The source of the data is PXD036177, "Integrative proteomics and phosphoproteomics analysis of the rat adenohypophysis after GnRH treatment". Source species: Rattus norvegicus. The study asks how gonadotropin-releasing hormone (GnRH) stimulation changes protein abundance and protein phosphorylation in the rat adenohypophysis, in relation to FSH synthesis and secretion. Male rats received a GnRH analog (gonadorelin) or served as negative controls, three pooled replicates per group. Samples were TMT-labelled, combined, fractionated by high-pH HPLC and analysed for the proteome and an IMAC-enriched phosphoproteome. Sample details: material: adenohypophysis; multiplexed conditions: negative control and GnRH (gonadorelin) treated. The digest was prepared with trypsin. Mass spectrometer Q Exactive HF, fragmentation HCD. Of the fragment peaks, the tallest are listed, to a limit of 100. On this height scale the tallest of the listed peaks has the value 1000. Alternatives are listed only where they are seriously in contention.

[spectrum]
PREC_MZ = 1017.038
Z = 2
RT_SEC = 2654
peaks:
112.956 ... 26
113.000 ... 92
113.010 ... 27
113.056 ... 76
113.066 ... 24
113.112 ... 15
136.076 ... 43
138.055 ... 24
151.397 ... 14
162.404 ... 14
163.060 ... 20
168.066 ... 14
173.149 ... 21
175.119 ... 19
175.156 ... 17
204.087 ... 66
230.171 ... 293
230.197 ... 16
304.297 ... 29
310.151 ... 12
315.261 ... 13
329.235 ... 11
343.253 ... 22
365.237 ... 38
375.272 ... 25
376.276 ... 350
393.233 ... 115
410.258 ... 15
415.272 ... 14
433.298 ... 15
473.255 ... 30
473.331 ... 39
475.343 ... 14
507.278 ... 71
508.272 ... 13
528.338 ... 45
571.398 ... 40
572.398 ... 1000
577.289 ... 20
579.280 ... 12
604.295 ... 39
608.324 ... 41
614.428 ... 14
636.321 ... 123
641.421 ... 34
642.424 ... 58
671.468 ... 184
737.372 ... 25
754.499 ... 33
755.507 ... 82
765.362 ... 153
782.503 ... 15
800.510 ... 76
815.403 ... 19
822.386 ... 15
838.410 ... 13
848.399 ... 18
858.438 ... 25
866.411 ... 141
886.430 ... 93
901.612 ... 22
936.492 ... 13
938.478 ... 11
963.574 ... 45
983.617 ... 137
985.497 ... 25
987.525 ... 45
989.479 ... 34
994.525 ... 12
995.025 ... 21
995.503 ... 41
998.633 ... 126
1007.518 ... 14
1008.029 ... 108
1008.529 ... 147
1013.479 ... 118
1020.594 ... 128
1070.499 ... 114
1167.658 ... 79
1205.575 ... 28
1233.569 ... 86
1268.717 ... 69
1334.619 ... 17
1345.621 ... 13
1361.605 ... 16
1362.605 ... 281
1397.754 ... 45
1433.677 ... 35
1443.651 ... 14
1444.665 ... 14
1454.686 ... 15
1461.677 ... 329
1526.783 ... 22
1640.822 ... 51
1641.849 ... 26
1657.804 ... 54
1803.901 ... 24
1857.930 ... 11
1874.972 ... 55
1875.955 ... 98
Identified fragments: 376.276 is y1, 475.343 is y2, 572.398 is y3, 671.468 is y4, 800.510 is y5, 963.574 is y6, 1020.594 is y7, 1167.658 is y8, 1268.717 is y9, 1397.754 is y10, 1526.783 is y11, 393.233 is b1, 507.278 is b2, 636.321 is b3, 765.362 is b4, 866.411 is b5, 1013.479 is b6, 1070.499 is b7, 1233.569 is b8, 1362.605 is b9, 1461.677 is b10, 1657.804 is b12, 782.503 is y5-H2O, 848.399 is b5-H2O, 1443.651 is b10-H2O, 365.237 is a1, 608.324 is a3, 737.372 is a4, 838.410 is a5, 1205.575 is a8, 1334.619 is a9, 1433.677 is a10, 1008.029 is precursor-H2O^2+, 1008.529 is precursor-NH3^2+, 136.076 is immonium Y, 230.171 is intact tag, 1444.665 is b10-H2O iso1
Candidates:
1) (tmt)-YNEETFGYEVPVK(tmt) - 0.99
Modifications: a TMT 6/10/11-plex tag on the N-terminus and a TMT 6/10/11-plex tag on K13; Chemical formula: C89[13C]8H143N17[15N]2O28; Calculated monoisotopic mass: 2032.0559 Da; Matched intensity: 68%; Organism: Rattus norvegicus; Residues the ladder does not order: none